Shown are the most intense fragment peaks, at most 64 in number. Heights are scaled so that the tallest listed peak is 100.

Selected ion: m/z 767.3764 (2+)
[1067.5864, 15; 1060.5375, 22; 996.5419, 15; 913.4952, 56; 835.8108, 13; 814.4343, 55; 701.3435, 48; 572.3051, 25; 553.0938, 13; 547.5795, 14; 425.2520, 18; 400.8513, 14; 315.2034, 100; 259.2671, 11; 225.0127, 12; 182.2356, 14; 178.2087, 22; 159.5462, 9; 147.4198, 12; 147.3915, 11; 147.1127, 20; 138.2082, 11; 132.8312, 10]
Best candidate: ISDSAM[Oxidation]VLEEQPAK - 99%
Mods: oxidation on M6 | Molecular formula: C64H108N16O25S | Calculated mass: 1532.7392 Da | Explained intensity: 66% | Cleavages seen: 7 of 13 | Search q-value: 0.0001 | Residues the ladder does not order: I1-A5, E10-Q11, P12-A13
Peak assignments:
147.11 y1
315.20 y3
572.31 y5
701.34 y6
814.43 y7
913.50 y8
1060.54 y9
425.25 y4-18
996.54 y9-64

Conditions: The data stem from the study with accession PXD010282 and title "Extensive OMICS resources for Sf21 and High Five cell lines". Organisms in this study: Spodoptera frugiperda and Trichoplusia ni. Conditions of this sample: strain: High Five; material: cells; extract: tryptic peptides, high pH reversed-phase prefractionated; method: MaxQuant Andromeda peak list, HCD FTMS. Protease for the digest: trypsin. Processing: isotope clusters collapsed and converted to charge 1; other peaks left as measured.